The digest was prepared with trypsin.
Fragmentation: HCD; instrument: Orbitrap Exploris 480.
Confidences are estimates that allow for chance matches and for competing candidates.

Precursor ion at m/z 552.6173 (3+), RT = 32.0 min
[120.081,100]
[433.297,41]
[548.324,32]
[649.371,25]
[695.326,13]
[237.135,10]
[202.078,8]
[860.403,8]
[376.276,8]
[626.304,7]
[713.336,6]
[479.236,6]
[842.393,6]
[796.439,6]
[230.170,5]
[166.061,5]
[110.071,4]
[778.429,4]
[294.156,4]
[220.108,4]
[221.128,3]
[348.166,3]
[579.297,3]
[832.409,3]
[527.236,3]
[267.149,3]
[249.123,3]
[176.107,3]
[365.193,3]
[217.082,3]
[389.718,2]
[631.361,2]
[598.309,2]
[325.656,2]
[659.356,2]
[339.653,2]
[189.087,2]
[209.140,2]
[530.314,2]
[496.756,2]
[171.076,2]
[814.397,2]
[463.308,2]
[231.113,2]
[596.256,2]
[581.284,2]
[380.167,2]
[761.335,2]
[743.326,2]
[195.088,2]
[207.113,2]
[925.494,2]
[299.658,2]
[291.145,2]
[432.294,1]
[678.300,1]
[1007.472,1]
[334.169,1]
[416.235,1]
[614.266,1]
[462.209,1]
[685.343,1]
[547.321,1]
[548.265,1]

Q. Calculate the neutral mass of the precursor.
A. Take the m/z, subtract 1.00728, multiply what remains by 3, and you get 1654.830 Da.

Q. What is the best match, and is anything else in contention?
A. {"VHGANFSFFTDGK(tmt)": "99%"}

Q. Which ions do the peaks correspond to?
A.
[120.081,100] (imm F)
[433.297,41] (y2)
[548.324,32] (y3)
[649.371,25] (y4)
[695.326,13] (b7-H2O)
[237.135,10] (b2)
[202.078,8] (?)
[860.403,8] (b8)
[376.276,8] (y1)
[626.304,7] (b6)
[713.336,6] (b7)
[479.236,6] (b5)
[842.393,6] (b8-H2O)
[796.439,6] (y5)
[230.170,5] (cleaved tag)
[166.061,5] (?)
[110.071,4] (imm H)
[778.429,4] (y5-H2O)
[294.156,4] (b3)
[220.108,4] (?)
[221.128,3] (internal FT-CO)
[348.166,3] (b7-H2O^2)
[579.297,3] (?)
[832.409,3] (a8)
[527.236,3] (?)
[267.149,3] (?)
[249.123,3] (internal FT)
[176.107,3] (?)
[365.193,3] (b4)
[217.082,3] (internal TD)
[389.718,2] (y5-H2O^2)
[631.361,2] (y4-H2O)
[598.309,2] (a6)
[325.656,2] (?)
[659.356,2] (?)
[339.653,2] (?)
[189.087,2] (internal TD-CO)
[209.140,2] (a2)
[530.314,2] (y3-H2O)
[496.756,2] (?)
[171.076,2] (?)
[814.397,2] (?)
[463.308,2] (?)
[231.113,2] (internal FT-H2O)
[596.256,2] (?)
[581.284,2] (?)
[380.167,2] (internal HGAN)
[761.335,2] (?)
[743.326,2] (?)
[195.088,2] (internal HG)
[207.113,2] (?)
[925.494,2] (y6-H2O)
[299.658,2] (?)
[291.145,2] (?)
[432.294,1] (?)
[678.300,1] (?)
[1007.472,1] (b9)
[334.169,1] (?)
[416.235,1] (?)
[614.266,1] (?)
[462.209,1] (b5-NH3)
[685.343,1] (a7)
[547.321,1] (?)
[548.265,1] (?)

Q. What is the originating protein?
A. RNA ligase (ATP) (EU348_14590, A0A411DPP0, Chryseobacterium indologenes), residues 37 to 49; the same sequence is also encoded elsewhere (other genes: 3).